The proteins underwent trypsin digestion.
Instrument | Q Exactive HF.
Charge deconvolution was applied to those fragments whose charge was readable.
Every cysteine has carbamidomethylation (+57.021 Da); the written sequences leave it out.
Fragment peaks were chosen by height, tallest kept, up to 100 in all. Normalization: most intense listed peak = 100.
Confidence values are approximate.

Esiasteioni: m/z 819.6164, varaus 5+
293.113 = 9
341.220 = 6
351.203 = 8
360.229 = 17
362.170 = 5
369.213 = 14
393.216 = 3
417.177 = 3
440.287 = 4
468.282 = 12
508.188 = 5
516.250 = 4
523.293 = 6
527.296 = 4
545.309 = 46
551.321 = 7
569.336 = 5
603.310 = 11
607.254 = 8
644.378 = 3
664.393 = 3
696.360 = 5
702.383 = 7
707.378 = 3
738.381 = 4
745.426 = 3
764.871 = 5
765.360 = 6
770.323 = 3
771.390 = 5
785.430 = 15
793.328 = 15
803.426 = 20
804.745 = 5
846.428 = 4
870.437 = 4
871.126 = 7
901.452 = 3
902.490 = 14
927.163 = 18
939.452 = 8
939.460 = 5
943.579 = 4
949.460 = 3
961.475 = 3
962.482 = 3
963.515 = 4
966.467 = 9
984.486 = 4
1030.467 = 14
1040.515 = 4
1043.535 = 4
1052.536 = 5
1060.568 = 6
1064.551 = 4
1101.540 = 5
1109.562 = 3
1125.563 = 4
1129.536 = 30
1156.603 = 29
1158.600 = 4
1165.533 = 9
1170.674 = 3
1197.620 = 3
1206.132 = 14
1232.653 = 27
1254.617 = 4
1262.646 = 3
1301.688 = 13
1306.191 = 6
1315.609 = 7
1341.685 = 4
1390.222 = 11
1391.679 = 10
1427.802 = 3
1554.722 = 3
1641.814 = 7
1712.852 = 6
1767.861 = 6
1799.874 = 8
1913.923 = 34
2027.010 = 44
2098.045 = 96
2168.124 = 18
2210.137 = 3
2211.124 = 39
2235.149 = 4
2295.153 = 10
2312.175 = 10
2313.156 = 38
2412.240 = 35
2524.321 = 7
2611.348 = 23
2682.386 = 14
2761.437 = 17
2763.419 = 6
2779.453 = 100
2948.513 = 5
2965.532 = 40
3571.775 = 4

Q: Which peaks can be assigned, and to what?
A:
351.203 internal-VPGP
360.229 b3
369.213 internal-PASL
468.282 internal-PASLV
508.188 internal-PSYC
523.293 b4
545.309 y5
607.254 internal-PSYCV
644.378 y6
707.378 b6
745.426 y7
764.871 y13²⁺
771.390 y21³⁺
793.328 internal-PSYCVW
870.437 b7
871.126 y24³⁺
927.163 y26³⁺
1030.467 b8
1040.515 y19-H2O²⁺
1101.540 a9
1125.563 y10
1129.536 b9
1156.603 y21²⁺
1197.620 y22-NH3²⁺
1206.132 y22²⁺
1254.617 y11
1262.646 y23²⁺
1306.191 y24²⁺
1315.609 b10
1341.685 y25²⁺
1390.222 y26²⁺
1391.679 y12
1641.814 y14
1712.852 y15
1799.874 y16
1913.923 y17
2027.010 y18
2098.045 y19
2211.124 y20
2295.153 b20
2312.175 y21
2524.321 y23
2611.348 y24
2682.386 y25
2761.437 y26-H2O
2779.453 y26
2948.513 y27-NH3
2965.532 y27
3571.775 y32

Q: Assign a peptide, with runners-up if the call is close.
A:
1) FIVYPSYCVWPASLVTIALNSALHHEENHTVPGPFK, firm

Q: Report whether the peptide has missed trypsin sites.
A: Count: 0.

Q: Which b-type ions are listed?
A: b3, b4, b6, b7, b8, b9, b10 and b20.